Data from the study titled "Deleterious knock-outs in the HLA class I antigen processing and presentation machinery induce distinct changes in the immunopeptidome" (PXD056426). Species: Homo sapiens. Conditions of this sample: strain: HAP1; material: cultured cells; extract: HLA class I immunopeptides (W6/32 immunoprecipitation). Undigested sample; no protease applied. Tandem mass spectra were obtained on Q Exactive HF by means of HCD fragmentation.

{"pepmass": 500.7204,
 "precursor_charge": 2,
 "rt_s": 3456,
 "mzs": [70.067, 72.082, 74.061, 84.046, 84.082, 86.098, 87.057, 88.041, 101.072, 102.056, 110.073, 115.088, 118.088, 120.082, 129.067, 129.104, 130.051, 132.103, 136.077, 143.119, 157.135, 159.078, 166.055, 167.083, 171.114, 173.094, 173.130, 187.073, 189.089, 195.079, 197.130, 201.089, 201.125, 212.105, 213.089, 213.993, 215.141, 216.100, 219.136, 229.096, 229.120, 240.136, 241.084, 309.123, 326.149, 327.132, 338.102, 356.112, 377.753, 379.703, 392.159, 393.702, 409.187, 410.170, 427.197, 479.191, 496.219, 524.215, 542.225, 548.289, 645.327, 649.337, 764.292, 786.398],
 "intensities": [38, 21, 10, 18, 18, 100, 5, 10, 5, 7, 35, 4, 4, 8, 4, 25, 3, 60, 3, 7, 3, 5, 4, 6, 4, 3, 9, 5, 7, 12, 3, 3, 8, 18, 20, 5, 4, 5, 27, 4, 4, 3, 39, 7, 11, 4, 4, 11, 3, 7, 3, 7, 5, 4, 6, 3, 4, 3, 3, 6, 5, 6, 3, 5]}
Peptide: (-17.03)-QEDPNNTSL
Reliability: high, 99%
PTMs: cyclisation to pyroglutamate on the N-terminus | Monoisotopic mass: 999.4145 Da | Bond coverage: 4 of 8 | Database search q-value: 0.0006 | Residues whose order the peaks leave open: Q1-E2, P4-T7
Labelled peaks:
m/z 132.10: y1
m/z 219.14: y2
m/z 645.33: y6
m/z 241.08: b2
m/z 356.11: b3
m/z 201.13: y2-H2O
m/z 338.10: b3-H2O
m/z 764.29: b7-H2O
m/z 84.05: a1
m/z 213.09: a2
m/z 189.09: TS internal
m/z 212.11: PN internal
m/z 216.10: NT internal
m/z 229.10: NN internal
m/z 326.15: PNN internal
m/z 327.13: DPN internal
m/z 427.20: PNNT internal
m/z 70.07: immonium P
m/z 74.06: immonium T
m/z 86.10: immonium L/I
m/z 87.06: immonium N
m/z 88.04: immonium D
m/z 101.07: immonium Q
m/z 102.06: immonium E